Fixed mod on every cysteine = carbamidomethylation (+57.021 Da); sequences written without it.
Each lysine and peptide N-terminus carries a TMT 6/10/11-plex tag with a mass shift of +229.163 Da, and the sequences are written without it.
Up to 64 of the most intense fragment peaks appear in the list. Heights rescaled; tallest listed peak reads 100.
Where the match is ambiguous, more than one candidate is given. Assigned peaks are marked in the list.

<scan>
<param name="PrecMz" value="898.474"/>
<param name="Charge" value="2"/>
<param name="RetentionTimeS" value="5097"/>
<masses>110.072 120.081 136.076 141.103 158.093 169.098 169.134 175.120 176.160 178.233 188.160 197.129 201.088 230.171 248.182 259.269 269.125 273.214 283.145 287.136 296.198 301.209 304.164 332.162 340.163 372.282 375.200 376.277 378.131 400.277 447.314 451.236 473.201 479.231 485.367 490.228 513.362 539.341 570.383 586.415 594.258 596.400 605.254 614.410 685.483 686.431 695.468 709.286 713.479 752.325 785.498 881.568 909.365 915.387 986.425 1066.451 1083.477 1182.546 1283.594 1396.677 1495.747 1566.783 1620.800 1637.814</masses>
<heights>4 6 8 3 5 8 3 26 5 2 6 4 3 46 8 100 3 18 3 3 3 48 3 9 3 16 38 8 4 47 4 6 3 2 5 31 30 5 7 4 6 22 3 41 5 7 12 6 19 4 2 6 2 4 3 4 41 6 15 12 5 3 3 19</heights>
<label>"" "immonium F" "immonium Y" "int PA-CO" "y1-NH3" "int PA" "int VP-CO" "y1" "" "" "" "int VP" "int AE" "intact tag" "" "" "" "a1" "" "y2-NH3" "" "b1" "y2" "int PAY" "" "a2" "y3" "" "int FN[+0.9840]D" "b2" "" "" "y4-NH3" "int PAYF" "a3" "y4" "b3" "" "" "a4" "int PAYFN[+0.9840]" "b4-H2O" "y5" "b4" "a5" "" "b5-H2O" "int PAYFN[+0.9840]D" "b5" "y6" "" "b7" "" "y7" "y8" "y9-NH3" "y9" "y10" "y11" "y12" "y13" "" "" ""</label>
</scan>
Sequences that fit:
  AVITVPAYFN[+0.9840]DAER: confident
Bond coverage: 13 of 13
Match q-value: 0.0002
Neutral mass: 1794.933 Da

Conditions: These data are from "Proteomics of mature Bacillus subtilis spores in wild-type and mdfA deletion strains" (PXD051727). Sampled organism(s): Bacillus subtilis PY79. The sample: strain: PY79; material: mature spores; extract: high pH reversed-phase peptide fraction; fraction: 3. Digestion of the proteins employed trypsin. Mass spectrometer: Orbitrap Fusion.